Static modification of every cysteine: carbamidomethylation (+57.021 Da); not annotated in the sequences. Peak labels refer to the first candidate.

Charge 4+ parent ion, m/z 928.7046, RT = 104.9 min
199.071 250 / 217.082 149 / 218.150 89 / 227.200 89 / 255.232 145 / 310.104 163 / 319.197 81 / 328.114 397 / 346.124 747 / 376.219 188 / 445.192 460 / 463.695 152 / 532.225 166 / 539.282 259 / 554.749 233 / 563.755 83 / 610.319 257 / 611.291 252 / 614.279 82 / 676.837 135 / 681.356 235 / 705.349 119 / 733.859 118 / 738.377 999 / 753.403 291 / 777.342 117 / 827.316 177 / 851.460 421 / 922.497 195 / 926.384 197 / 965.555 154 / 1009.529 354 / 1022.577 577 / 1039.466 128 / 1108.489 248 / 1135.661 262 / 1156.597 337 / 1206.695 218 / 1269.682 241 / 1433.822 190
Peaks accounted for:
| m/z | ion |
|---|---|
| 218.150 | y(2) |
| 319.197 | y(3) |
| 376.219 | y(4) |
| 539.282 | y(5) |
| 610.319 | y(6) |
| 681.356 | y(7) |
| 738.377 | y(8) |
| 851.460 | y(9) |
| 922.497 | y(10) |
| 1009.529 | y(11) |
| 1156.597 | y(12) |
| 1269.682 | y(13) |
| 217.082 | b(2) |
| 346.124 | b(3) |
| 445.192 | b(4) |
| 532.225 | b(5) |
| 199.071 | b(2)-H2O |
| 328.114 | b(3)-H2O |
Possible identities:
  (ac)-SSEVSSDNPIYGPFFGVM(ox)GAASAIIFSALGAAYGTAK, strong, 90%
Modifications: acetylation on the N-terminus and oxidation on M18 | Mass error: +2.1 ppm | Share of listed intensity explained: 59% | Source protein: V-type proton ATPase 16 kDa proteolipid subunit c (Vha16-1, P23380) | Location: 2-38 | Species: Drosophila melanogaster | Neutral mass: 3710.789 Da | Residues the ladder does not order: S1-S2, S6-I24, A36-K37

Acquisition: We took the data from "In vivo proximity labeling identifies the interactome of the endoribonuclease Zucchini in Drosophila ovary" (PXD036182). Sample organism: Drosophila melanogaster. Experimental condition: material: ovary; extract: streptavidin-enriched biotinylated peptides. The proteins were cleaved with trypsin. Acquisition: HCD on Orbitrap Eclipse.